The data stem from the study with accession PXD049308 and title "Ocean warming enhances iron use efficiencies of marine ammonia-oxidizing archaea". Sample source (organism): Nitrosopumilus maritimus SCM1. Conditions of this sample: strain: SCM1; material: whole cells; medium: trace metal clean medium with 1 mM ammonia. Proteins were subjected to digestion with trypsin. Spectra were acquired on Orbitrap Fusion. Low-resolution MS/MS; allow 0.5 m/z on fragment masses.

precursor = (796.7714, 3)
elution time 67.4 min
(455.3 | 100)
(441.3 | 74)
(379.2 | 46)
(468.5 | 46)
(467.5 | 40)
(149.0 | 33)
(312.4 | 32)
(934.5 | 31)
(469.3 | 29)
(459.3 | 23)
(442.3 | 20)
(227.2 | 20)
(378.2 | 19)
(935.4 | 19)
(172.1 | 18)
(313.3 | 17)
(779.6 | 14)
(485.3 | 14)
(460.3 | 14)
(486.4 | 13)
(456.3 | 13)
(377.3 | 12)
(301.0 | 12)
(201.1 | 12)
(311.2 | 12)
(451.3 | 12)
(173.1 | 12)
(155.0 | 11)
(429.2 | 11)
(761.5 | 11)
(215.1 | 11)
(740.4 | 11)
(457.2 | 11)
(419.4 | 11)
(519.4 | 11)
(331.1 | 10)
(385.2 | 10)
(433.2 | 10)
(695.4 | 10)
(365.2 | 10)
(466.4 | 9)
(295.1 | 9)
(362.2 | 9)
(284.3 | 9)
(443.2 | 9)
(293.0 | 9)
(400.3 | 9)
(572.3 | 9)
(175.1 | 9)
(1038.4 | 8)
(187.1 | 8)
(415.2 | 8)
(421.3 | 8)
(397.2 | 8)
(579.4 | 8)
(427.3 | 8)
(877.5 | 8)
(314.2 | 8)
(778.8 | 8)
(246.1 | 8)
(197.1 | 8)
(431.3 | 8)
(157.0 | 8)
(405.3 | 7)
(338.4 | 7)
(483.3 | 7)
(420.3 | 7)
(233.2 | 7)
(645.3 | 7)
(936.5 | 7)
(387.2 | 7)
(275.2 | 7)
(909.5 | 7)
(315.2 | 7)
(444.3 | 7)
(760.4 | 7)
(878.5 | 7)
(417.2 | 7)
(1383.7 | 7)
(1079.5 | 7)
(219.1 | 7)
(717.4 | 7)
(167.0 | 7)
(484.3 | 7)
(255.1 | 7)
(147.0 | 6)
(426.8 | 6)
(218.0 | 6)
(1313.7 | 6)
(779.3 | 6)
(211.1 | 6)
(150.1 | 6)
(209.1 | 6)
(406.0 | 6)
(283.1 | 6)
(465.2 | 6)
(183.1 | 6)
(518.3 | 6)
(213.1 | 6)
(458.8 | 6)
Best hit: ITPGQTVLVMGGGSGVGSFAIQIAK (prob. 0.90)
Mods: none
Precursor mass error: +1.7 ppm
Bond coverage: 10 of 24
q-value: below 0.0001
Taxon: Nitrosopumilus maritimus
Neutral mass: 2387.292 Da
Peaks accounted for:
ion	m/z
y1	147.0
a2	187.1
b2-H2O	197.1
y2-NH3	201.1
b2	215.1
y2	218.0
a3	284.3
b3	312.4
y3	331.1
y4-H2O	441.3
y4-H2O M+1	442.3
b9^2+	455.3
y4	459.3
y5	572.3
y16^2+	740.4
y8	877.5
b9	909.5
y9	934.5
y9 M+1	935.4